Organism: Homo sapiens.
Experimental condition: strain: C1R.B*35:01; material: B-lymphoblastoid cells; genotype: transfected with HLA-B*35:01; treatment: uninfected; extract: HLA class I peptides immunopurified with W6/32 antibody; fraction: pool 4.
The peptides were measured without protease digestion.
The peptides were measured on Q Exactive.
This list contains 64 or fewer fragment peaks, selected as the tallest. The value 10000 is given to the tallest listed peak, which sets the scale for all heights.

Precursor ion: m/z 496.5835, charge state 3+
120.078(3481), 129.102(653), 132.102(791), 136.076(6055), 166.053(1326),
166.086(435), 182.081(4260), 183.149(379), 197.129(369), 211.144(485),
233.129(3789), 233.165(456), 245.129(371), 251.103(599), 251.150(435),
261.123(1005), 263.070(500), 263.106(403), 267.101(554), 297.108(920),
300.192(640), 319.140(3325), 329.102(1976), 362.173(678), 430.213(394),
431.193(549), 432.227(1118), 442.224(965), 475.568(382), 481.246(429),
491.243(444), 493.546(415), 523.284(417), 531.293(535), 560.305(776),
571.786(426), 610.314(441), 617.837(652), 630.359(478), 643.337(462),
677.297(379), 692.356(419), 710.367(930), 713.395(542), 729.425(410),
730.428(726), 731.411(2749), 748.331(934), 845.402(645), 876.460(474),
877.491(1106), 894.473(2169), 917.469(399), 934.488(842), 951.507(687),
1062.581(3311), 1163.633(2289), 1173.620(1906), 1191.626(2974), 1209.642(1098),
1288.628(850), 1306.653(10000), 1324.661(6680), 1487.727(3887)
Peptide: FPRREFTKEDY
Conf.: confident
Could also be: -
Mods: none | Molecular formula: C68H98N18O20 | Mass error: +5.5 ppm | Explained intensity: 42% | Backbone bonds with an ion: 5 of 10 | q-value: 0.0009 | Taxon: Homo sapiens | Neutral mass: 1486.729 Da
Labelled peaks: y1+ 182.081, y2+ 297.108, b2+ 245.129, b7+ 934.488, b8+ 1062.581, b9+ 1191.626, b10+ 1306.653, b7-NH3+ 917.469, b8-NH3++ 523.284, b9-H2O+ 1173.620, a9+ 1163.633, precursor+ 1487.727, Imm-Y 136.076